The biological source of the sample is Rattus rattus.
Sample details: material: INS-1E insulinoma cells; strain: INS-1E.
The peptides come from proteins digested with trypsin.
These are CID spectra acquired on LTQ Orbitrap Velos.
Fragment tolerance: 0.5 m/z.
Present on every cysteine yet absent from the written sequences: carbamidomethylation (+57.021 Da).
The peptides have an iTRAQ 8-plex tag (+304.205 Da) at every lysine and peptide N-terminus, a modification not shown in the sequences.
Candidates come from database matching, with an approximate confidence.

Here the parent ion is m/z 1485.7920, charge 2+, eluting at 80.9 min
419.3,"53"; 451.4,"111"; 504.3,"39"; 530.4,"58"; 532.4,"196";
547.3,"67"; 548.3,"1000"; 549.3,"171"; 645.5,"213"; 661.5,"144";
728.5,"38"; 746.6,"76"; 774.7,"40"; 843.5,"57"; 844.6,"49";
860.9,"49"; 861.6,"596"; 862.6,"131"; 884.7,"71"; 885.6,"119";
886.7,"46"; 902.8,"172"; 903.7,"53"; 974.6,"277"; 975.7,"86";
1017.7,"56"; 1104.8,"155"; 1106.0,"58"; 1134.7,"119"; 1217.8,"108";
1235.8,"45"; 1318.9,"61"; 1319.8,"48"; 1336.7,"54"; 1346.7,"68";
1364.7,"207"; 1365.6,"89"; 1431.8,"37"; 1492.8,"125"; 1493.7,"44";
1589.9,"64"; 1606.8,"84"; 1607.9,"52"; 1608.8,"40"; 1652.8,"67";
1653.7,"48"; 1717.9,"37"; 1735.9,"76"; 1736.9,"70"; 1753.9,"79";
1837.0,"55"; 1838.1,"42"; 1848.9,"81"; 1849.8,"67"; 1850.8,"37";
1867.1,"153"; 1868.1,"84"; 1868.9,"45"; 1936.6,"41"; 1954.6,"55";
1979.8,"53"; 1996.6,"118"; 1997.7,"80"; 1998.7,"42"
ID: NLITDICTEQCTLSDQLLPK (0.99)
Precursor error: +1.1 ppm
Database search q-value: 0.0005
Neutral mass: 2969.569 Da
Residues whose order the peaks leave open: none
Assigned peaks: 451.4 y(1) | 548.3 y(2) | 661.5 y(3) | 774.7 y(4) | 902.8 y(5) | 1017.7 y(6) | 1104.8 y(7) | 1217.8 y(8) | 1318.9 y(9) | 1606.8 y(11) | 1837.0 y(13) | 419.3 b(1) | 532.4 b(2) | 645.5 b(3) | 746.6 b(4) | 861.6 b(5) | 974.6 b(6) | 1134.7 b(7) | 1235.8 b(8) | 1364.7 b(9) | 1492.8 b(10) | 1652.8 b(11) | 1753.9 b(12) | 1867.1 b(13) | 530.4 y(2)-H2O | 884.7 y(5)-H2O | 885.6 y(5)-NH3 | 1589.9 y(11)-NH3 | 1717.9 y(12)-H2O | 728.5 b(4)-H2O | 843.5 b(5)-H2O | 1346.7 b(9)-H2O | 1848.9 b(13)-H2O | 504.3 a(2) | 1336.7 a(9) | 549.3 y(2)+i | 862.6 b(5)+i | 886.7 y(5)-NH3+i | 903.7 y(5)+i | 975.7 b(6)+i | 1106.0 y(7)+i | 1319.8 y(9)+i | 1365.6 b(9)+i | 1493.7 b(10)+i | 1607.9 y(11)+i | 1653.7 b(11)+i | 1838.1 y(13)+i | 1868.1 b(13)+i